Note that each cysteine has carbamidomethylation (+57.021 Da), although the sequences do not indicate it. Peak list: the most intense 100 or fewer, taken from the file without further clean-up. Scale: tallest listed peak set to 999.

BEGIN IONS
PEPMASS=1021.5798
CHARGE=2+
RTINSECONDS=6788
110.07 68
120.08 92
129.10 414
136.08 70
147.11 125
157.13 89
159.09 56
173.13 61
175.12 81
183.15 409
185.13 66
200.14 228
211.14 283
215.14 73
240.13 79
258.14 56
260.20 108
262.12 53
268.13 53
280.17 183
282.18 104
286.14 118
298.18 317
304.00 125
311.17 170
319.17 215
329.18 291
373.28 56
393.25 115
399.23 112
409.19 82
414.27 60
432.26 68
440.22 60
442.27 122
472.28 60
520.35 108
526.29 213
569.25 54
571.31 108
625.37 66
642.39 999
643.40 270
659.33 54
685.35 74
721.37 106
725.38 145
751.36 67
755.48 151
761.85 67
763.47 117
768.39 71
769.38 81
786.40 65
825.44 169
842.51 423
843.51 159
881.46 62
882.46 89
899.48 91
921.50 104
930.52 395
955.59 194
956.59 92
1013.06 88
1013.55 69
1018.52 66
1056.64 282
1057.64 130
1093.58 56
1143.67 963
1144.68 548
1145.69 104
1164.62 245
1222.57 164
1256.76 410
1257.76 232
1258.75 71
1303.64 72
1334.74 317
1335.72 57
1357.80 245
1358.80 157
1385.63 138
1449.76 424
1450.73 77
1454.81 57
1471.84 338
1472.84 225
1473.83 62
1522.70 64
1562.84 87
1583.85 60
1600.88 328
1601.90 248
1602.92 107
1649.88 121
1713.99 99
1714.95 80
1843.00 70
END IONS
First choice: AKEIENTISTLSIPLLGSR
Posterior probability: 99%
Alternative assignments: none
Mods: none; Backbone bonds with an ion: 15 of 18; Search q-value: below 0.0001; Species: Helicobacter cinaedi; Precursor neutral mass: 2041.145 Da
Assigned peaks: 175.12 is y1 | 183.15 is internal IP-CO | 200.14 is b2 | 211.14 is internal IP | 215.14 is internal TI | 240.13 is internal KE-H2O | 258.14 is internal KE | 280.17 is internal SIP-H2O | 298.18 is internal SIP | 311.17 is b3-H2O | 319.17 is y3 | 329.18 is b3 | 414.27 is a4 | 432.26 is y4 | 442.27 is b4 | 571.31 is b5 | 625.37 is y6-NH3 | 642.39 is y6 | 643.40 is y6 isotope | 685.35 is b6 | 755.48 is y7 | 768.39 is b7-H2O | 769.38 is b7-NH3 | 786.40 is b7 | 842.51 is y8 | 843.51 is y8 isotope | 881.46 is b8-H2O | 882.46 is b8-NH3 | 899.48 is b8 | 955.59 is y9 | 956.59 is y9 isotope | 1013.06 is parent-NH3 2+ | 1056.64 is y10 | 1057.64 is y10 isotope | 1143.67 is y11 | 1144.68 is y11 isotope | 1145.69 is y11 2nd isotope | 1256.76 is y12 | 1257.76 is y12 isotope | 1357.80 is y13 | 1358.80 is y13 isotope | 1454.81 is y14-NH3 | 1471.84 is y14 | 1472.84 is y14 isotope | 1583.85 is y15-NH3 | 1600.88 is y15 | 1601.90 is y15 isotope | 1713.99 is y16 | 1843.00 is y17
Likely interfering peptide: NFFLHYGDLTDSMNLTR/2 at m/z 1022.48, with 262.12 is b2 | 409.19 is b3 | 659.33 is b5 | 1222.57 is y11 | 1385.63 is y12 | 1522.70 is y13

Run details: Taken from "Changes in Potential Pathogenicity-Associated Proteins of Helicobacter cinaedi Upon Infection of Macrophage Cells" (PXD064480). The sample was sourced from Helicobacter cinaedi CCUG 18818 = ATCC BAA-847. Sample conditions: strain: ATCC BAA-847. Proteolysis: trypsin. Recorded on Q Exactive HF.